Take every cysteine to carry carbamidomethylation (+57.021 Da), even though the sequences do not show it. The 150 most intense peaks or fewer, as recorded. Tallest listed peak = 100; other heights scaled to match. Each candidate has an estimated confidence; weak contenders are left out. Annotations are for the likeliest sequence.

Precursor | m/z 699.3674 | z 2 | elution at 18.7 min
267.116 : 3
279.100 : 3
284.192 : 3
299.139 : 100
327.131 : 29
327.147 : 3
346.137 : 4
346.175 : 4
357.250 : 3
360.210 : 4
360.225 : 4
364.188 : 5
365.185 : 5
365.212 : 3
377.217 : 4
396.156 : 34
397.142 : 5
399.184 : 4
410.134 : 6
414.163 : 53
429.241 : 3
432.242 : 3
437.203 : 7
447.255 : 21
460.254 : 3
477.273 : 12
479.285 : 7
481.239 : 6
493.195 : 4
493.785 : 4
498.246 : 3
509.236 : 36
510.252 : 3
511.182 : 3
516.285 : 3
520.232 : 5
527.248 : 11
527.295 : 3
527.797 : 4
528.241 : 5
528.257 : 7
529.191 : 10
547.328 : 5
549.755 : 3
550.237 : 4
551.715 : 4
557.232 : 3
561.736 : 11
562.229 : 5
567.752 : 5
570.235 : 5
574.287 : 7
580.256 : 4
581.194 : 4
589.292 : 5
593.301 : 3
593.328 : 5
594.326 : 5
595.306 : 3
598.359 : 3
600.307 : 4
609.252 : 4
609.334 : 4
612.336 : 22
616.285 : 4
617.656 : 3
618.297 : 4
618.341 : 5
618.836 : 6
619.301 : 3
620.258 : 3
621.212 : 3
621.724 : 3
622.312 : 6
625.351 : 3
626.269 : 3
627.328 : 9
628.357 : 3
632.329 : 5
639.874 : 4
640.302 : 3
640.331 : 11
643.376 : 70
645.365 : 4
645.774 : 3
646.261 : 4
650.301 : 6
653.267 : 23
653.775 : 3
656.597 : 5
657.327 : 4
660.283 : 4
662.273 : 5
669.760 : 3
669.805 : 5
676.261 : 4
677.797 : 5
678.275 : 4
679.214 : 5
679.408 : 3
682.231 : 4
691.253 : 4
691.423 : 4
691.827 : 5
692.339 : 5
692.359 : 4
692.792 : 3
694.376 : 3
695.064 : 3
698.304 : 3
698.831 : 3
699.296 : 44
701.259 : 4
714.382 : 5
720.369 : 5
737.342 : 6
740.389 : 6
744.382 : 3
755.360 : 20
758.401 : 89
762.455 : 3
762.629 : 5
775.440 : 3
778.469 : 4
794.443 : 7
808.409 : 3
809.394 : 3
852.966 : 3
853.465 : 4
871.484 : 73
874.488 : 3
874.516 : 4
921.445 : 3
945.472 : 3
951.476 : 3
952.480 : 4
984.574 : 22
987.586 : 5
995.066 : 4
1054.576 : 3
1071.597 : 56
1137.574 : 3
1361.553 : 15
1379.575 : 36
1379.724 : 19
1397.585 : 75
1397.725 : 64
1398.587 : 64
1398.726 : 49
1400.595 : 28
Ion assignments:
299.139 a2
327.131 b2
346.175 YSI-H2O internal
360.225 y3
364.188 YSI internal
396.156 b3-H2O
399.184 DPVS internal
414.163 b3
429.241 y4-H2O
447.255 y4
509.236 b4-H2O
527.248 b4
527.295 y10-H2O^2+
527.797 y10-NH3^2+
612.336 a5
622.312 b5-H2O
640.331 b5
643.376 y6
737.342 b6-H2O
740.389 y7-H2O
755.360 b6
758.401 y7
853.465 y8-H2O
871.484 y8
951.476 b8
984.574 y9
1054.576 y10-NH3
1071.597 y10
1137.574 b10
1397.725 parent
1398.726 parent iso1
Peptide call: YYSIIDPVSVNK
Match probability: 0.99
Modifications: none
Elemental formula: C65H100N14O20
Precursor mass error: -2.6 ppm
Bond coverage: 8 of 11
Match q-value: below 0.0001
Observed mass: 1396.720 Da

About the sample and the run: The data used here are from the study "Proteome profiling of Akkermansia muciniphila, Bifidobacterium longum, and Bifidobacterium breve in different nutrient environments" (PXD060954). Source organism: Akkermansia muciniphila ATCC BAA-835. Sample conditions: strain: ATCC BAA-835; treatment: monoculture; medium: BHI base medium; material: cell pellet; time: 24 h. Cleaved with trypsin. MS instrument: timsTOF Pro.